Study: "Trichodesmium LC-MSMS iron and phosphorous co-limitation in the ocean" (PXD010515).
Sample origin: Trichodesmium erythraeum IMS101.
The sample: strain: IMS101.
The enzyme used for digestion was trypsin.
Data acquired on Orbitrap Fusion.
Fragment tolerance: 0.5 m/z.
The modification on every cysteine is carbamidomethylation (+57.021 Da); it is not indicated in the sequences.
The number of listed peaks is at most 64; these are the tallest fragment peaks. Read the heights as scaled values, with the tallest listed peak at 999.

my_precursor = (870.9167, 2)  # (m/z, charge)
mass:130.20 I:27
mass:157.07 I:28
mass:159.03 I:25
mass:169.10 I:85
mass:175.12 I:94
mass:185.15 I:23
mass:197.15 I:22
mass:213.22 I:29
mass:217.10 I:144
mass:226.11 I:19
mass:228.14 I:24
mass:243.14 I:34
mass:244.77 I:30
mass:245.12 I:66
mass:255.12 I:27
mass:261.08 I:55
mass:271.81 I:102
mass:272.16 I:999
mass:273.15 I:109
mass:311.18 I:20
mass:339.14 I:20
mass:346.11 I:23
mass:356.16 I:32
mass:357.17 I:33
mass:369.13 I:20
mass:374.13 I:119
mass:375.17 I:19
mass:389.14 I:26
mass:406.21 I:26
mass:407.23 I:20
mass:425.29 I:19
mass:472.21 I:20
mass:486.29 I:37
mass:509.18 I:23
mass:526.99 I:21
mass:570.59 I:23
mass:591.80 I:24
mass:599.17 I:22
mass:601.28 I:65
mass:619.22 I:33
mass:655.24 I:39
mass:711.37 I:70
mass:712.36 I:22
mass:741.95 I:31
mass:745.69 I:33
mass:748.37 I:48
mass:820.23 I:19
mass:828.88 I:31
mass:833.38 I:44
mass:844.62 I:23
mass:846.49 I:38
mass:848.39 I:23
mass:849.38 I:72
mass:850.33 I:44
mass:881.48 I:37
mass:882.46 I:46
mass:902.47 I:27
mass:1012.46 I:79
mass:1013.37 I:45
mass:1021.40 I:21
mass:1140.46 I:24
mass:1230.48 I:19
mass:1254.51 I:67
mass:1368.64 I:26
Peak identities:
175.12  y(1) +R
272.16  y(2) +P
486.29  y(4) +VD
748.37  y(6) +FD
849.38  y(7) +T
1012.46  y(8) +Y
1254.51  y(10) +NQ
245.12  b(2) +LM
374.13  b(3) +E
157.07  y(1)-H2O
255.12  y(2)-NH3
369.13  y(3)-H2O
228.14  b(2)-NH3
356.16  b(3)-H2O
357.17  b(3)-NH3
711.37  b(6)-H2O
217.10  a(2)
346.11  a(3)
375.17  b(3) isotope
850.33  y(7) isotope
1013.37  y(8) isotope
Top hit: LMELNQYTFDVDPR (99%)
Formula: C77H117N19O25S
Precursor error: -0.0 ppm
Intensity explained: 59%
Bond coverage: 9 of 13
Protein match: Large ribosomal subunit protein uL23 (rplW, Q110A9)
Protein positions: 24-37
Observed mass: 1739.819 Da
Stretches of unproven order: L1-M2, N5-Q6, F9-D10, V11-D12